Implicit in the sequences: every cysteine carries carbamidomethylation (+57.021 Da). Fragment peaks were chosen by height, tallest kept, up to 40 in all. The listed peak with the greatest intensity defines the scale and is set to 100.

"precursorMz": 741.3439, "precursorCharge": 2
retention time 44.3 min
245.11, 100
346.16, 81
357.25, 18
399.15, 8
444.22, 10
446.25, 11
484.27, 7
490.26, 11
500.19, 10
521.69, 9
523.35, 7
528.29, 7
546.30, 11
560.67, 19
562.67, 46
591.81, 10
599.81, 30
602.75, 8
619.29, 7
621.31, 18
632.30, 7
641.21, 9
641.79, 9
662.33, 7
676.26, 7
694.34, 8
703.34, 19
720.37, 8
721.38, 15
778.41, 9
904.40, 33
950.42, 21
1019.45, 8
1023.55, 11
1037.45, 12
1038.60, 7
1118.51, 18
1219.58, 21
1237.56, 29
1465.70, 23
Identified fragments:
245.11: y2 +PE
346.16: y3 +T
490.26: b4
621.31: b5 +M
720.37: b6 +V
950.42: b8 +DD
1037.45: b9 +S
1237.56: b11 +VT
703.34: b6-NH3
1019.45: b9-H2O
1118.51: b10-H2O
1219.58: b11-H2O
ID: LTFQMVDDSVTPE
Confidence in the match: secure
Alternatives: none found
Modifications: none | Monoisotopic mass: 1480.6756 Da | Precursor mass error: -1.6 ppm | Explained intensity: 49% | Backbone bonds with an ion: 7 of 12 | Taxon: Caulobacter vibrioides | Precursor neutral mass: 1480.673 Da | Cleavage: one end was not made by the enzyme

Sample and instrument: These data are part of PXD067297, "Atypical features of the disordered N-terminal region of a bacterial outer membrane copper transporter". Species sampled: Caulobacter vibrioides NA1000. Sample details: strain: NA1000; medium: PYE. Cleaved with trypsin. Which instrument? timsTOF Pro.